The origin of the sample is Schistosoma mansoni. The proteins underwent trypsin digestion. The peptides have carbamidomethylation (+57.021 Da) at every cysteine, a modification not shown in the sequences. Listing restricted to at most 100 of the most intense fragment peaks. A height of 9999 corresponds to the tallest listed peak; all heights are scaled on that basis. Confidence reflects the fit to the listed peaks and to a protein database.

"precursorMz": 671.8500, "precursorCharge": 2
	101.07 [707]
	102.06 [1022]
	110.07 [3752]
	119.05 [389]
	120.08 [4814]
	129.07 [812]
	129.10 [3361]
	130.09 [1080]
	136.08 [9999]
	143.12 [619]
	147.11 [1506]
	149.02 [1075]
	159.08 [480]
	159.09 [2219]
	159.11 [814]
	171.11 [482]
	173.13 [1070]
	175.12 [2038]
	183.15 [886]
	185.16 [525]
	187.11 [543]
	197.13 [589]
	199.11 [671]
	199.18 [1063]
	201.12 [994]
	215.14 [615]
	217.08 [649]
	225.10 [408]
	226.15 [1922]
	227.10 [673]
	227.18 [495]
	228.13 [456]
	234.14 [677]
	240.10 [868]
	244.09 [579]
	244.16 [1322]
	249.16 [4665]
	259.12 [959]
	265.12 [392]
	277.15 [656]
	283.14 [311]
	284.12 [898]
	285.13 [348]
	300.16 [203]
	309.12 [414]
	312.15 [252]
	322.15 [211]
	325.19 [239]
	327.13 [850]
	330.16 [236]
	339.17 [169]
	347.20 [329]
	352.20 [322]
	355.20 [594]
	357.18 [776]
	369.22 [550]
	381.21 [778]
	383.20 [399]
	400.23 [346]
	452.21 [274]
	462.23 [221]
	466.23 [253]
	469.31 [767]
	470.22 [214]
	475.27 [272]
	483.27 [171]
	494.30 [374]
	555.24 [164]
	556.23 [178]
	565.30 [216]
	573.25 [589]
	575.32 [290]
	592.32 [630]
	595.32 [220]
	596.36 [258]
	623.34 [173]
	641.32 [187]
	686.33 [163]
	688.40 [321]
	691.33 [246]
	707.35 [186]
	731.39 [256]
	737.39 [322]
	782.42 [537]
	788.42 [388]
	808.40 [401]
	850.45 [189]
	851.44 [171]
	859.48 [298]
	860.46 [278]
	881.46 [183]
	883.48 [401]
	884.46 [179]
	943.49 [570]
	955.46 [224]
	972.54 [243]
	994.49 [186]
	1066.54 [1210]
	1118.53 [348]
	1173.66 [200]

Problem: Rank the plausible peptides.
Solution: YISELNELFSK
Probability correct: 99%
Close rivals: n/a

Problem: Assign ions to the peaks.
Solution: immonium Y 136.08 | immonium F 120.08 | a2 249.16 | y1-H2O 129.10 | y1 147.11 | y9 1066.54 | y1-NH3 130.09 | immonium E 102.06 | y3 381.21 | internal-ELN 357.18 | y2 234.14 | b2 277.15 | y4 494.30 | y6 737.39 | internal-ISE-H2O 312.15 | internal-ISE 330.16 | y5 623.34 | internal-ELN-H2O 339.17

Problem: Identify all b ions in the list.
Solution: b2.

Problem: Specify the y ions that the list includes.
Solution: y1, y2, y3, y4, y5, y6 and y9.